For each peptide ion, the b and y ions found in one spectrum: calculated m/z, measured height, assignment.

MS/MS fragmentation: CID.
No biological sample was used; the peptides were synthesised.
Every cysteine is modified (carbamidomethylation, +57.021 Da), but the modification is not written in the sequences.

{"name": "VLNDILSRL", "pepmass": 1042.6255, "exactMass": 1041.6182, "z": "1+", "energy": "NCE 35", "peak_mz": [327.2027,375.2350,442.2296,488.3191,555.3137,601.4032,668.3978,716.4301,755.4298,830.4730,911.5309,943.5571], "intensity": [1,2,9,30,7,100,5,7,1,3,37,1], "label": ["b3","y3","b4","y4","b5","y5","b6","y6","b7","y7","b8","y8"]}

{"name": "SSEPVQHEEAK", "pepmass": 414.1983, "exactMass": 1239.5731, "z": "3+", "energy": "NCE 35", "peak_mz": [147.1128,174.0999,175.0713,218.1499,304.1139,307.1506,371.1799,383.1799,401.1667,420.7141,447.7012,469.2405,476.2351,500.2351,512.2225,533.7618,547.7411,577.2778,613.2940,628.2937,741.3526,765.3526,840.4210,894.3952,937.4738], "intensity": [9,1,14,8,3,2,4,4,5,1,1,100,1,4,7,68,4,27,2,3,1,1,1,1,1], "label": ["y1","y3^2+","b2","y2","b3","y5^2+","y6^2+","b7^2+","b4","y7^2+","b8^2+","y8^2+","y4","b5","b9^2+","y9^2+","b10^2+","y10^2+","y5","b6","y6","b7","y7","b8","y8"]}

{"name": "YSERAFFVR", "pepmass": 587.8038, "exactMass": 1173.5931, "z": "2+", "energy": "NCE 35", "peak_mz": [175.1190,251.1026,274.1874,284.6657,304.1454,320.1843,377.6796,380.1452,398.2348,421.2558,451.2138,462.7561,500.7480,506.2722,536.2463,568.3242,607.2834,639.3613,754.3519,795.4624,901.4203,924.5050,1000.4887,1011.5370], "intensity": [21,5,5,1,1,1,1,1,100,14,2,11,2,9,17,23,4,49,19,1,39,1,75,1], "label": ["y1","b2","y2","y4^2+","b5^2+","y5^2+","b6^2+","b3","y6^2+","y3","b7^2+","y7^2+","b8^2+","y8^2+","b4","y4","b5","y5","b6","y6","b7","y7","b8","y8"]}

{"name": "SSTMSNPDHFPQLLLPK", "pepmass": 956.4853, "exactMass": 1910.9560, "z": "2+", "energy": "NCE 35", "peak_mz": [276.1190,357.2496,407.1595,470.3337,478.3024,479.1902,494.1915,546.8318,583.4178,601.2507,604.3453,608.2344,652.8717,665.2800,705.2872,709.8932,711.4763,721.8221,753.4092,778.3641,808.5291,818.9294,820.3141,834.9061,869.4532,883.4326,912.9693,957.3730,1092.6564,1104.4415,1201.4943,1207.6833,1304.7361,1329.5529,1418.7791,1442.6368,1505.8110,1555.7209,1636.8516,1668.8051,1765.8578], "intensity": [1,5,1,3,1,1,1,1,3,1,1,3,4,4,1,6,1,16,5,17,30,7,2,7,7,1,1,1,18,30,1,4,51,5,5,9,5,28,1,100,1], "label": ["b3","y3","b4","y4","y8^2+","b9^2+","b5","y9^2+","y5","b11^2+","y10^2+","b6","y11^2+","b12^2+","b7","y12^2+","y6","b13^2+","y13^2+","b14^2+","y7","y14^2+","b8","b15^2+","y15^2+","b16^2+","y16^2+","b9","y9","b10","b11","y10","y11","b12","y12","b13","y13","b14","y14","b15","b16"]}

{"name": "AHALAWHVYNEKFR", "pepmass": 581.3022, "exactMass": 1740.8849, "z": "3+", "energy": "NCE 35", "peak_mz": [175.1190,197.1159,209.1033,225.6448,232.6344,280.1404,290.1661,322.1874,347.1876,393.2245,394.2036,428.7192,443.7378,450.2823,464.2616,478.2534,525.2694,639.8226,646.8122,650.3409,675.3411,693.3679,710.8597,731.8831,767.4017,784.3939,787.3998,835.9312,856.4312,886.4683,955.4996,1049.5316,1092.5585,1278.6378,1292.6171], "intensity": [1,1,13,1,1,7,1,2,1,2,12,3,5,6,3,8,5,8,2,3,12,11,1,26,100,1,3,10,14,1,6,1,1,1,1], "label": ["y1","b4^2+","b2","y3^2+","b5^2+","b3","y4^2+","y2","y5^2+","b4","b7^2+","y6^2+","b8^2+","y3","b5","y7^2+","b9^2+","y9^2+","b11^2+","b6","y10^2+","y5","b12^2+","y11^2+","y12^2+","b13^2+","b7","y13^2+","y6","b8","y7","b9","y8","y9","b11"]}

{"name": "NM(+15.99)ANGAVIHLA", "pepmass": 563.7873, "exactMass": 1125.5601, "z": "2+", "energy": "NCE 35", "peak_mz": [203.1390,262.0856,312.1974,333.1227,340.1979,433.2481,447.1656,453.2820,462.7214,504.1871,506.7658,519.2635,552.3504,575.2242,623.3875,674.2927,680.4090,787.3767,794.4519,865.4890,924.4356,1012.5244,1037.5197], "intensity": [3,42,1,15,34,2,19,40,44,8,21,100,44,5,9,8,37,14,40,79,7,1,1], "label": ["y2","b2","y6^2+","b3","y3","y9^2+","b4","y4","b9^2+","b5","y10^2+","b10^2+","y5","b6","y6","b7","y7","b8","y8","y9","b9","y10","b10"]}

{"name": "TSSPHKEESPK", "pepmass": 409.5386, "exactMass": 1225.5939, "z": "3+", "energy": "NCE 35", "peak_mz": [147.1128,166.1024,189.0870,230.6237,244.1656,255.6190,276.1190,295.1450,319.6665,331.1976,359.1925,373.1718,384.1878,427.7220,460.2402,476.2484,492.2251,519.7643,540.7515,563.2804,589.2828,638.3256,717.3777,767.3682,854.4366,896.4108,951.4894,983.4429], "intensity": [3,1,12,1,7,1,2,2,2,11,9,5,5,29,12,33,8,100,7,26,4,1,1,1,1,1,1,1], "label": ["y1","y3^2+","b2","y4^2+","y2","b5^2+","b3","y5^2+","b6^2+","y3","y6^2+","b4","b7^2+","y7^2+","y4","y8^2+","b9^2+","y9^2+","b10^2+","y10^2+","y5","b6","y6","b7","y7","b8","y8","b9"]}

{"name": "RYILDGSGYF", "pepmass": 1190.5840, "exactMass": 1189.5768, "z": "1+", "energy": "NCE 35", "peak_mz": [386.1711,433.2558,473.2031,530.2245,546.3398,645.2515,661.3668,718.3882,758.3356,805.4203,862.4418,871.4196,1025.5051,1034.4829], "intensity": [1,2,1,1,5,1,100,1,1,1,2,1,6,1], "label": ["y3","b3","y4","y5","b4","y6","b5","b6","y7","b7","b8","y8","b9","y9"]}